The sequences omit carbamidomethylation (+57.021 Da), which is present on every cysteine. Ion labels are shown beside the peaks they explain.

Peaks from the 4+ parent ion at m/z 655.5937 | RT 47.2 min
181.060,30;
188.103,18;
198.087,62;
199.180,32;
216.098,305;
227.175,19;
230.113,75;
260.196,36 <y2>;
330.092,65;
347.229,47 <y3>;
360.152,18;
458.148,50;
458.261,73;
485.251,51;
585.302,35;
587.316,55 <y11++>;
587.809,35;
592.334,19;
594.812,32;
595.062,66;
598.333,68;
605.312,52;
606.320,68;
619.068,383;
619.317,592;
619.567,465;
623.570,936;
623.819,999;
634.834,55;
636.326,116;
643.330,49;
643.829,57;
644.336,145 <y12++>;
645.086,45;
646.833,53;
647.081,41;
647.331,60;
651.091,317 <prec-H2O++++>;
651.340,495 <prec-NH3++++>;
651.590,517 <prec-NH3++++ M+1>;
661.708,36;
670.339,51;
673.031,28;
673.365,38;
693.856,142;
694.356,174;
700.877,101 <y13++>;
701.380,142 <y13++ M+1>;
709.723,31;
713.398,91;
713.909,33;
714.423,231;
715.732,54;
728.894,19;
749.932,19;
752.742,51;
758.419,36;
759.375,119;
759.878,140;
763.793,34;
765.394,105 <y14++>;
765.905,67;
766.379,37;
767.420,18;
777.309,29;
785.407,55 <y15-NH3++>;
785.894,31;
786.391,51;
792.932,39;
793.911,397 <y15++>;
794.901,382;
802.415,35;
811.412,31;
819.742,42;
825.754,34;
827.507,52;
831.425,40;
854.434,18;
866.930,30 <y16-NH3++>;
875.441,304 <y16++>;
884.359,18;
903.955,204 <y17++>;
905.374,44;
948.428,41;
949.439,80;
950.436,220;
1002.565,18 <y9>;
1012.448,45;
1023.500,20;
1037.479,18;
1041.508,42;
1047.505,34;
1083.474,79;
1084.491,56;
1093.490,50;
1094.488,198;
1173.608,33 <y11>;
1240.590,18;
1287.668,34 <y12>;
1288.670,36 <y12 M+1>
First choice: ETPKKKTGYGELNGNAGEREISLK, strong
Chemical formula: C112H187N33O39
Calculated monoisotopic mass: 2618.3664 Da
Precursor error: -7.9 ppm
Share of listed intensity explained: 27%
Precursor neutral mass: 2618.346 Da
Residues whose order the peaks leave open: E1-T7, G14-N15, A16-I21, L23-K24

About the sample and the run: Derived from Homo sapiens. The sample: strain: U2OS; treatment: untreated; time: 0 h; extract: His10-SUMO-2 conjugate purification (denaturing). Fragmentation technique: HCD.